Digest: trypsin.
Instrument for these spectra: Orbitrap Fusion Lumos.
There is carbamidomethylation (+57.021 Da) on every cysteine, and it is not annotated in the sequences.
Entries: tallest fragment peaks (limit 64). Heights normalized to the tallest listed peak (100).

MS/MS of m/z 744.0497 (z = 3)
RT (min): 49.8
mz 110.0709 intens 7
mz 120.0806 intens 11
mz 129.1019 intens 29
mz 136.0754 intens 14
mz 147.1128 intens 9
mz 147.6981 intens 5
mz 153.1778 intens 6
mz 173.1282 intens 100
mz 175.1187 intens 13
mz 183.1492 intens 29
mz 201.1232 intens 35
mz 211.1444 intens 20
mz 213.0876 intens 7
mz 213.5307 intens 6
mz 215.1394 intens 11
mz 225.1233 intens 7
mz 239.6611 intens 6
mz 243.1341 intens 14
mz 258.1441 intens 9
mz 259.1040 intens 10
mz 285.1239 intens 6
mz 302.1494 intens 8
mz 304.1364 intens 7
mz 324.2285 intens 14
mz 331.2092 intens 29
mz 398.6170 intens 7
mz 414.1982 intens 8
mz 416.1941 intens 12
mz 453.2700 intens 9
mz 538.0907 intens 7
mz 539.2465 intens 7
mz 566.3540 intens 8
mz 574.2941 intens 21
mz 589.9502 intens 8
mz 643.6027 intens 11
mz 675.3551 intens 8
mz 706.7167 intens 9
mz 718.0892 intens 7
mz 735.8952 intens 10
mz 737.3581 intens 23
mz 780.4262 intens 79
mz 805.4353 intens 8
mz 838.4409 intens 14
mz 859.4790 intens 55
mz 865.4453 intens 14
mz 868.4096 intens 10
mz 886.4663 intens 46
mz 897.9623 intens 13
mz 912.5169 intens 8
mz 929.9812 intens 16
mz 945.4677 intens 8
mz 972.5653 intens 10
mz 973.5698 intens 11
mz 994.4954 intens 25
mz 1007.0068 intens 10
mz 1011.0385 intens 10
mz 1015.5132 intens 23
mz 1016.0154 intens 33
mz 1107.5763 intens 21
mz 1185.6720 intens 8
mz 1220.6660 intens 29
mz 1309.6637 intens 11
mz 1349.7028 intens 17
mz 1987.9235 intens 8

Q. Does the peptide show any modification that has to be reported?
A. No modification to report.

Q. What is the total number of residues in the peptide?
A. The peptide is 21 residues long.

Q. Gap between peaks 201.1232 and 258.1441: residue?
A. Delta = 57.0209; match: glycine (G) (residue mass 57.0215).

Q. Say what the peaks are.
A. 175.12 -> y1 | 331.21 -> y3 | 574.29 -> y6 | 737.36 -> y7 | 865.45 -> y8 | 994.50 -> y9 | 1107.58 -> y10 | 1220.67 -> y11 | 1349.70 -> y12 | 675.36 -> y12^2+ | 780.43 -> y14^2+ | 886.47 -> y16^2+ | 929.98 -> y17^2+ | 1015.51 -> y19^2+ | 201.12 -> b2 | 258.14 -> b3 | 1007.01 -> y19-NH3^2+ | 539.25 -> b6-NH3 | 173.13 -> a2 | 183.15 -> internal PL-CO | 211.14 -> internal PL | 213.09 -> internal PD | 215.14 -> internal LE-CO | 225.12 -> internal LE-H2O | 243.13 -> internal LE | 259.10 -> internal GNS | 453.27 -> internal PLEL | 566.35 -> internal PLELI | 136.08 -> Y immonium | 1016.02 -> y19^2+ isotope

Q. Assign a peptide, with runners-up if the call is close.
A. SLGNSPDPLELIEKYGADGVR, probability 99%

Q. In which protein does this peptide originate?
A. Valine--tRNA ligase (valS, A0A2A6EC74), residues 557 to 577.

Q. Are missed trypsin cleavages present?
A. Yes: after K14 (1 in all).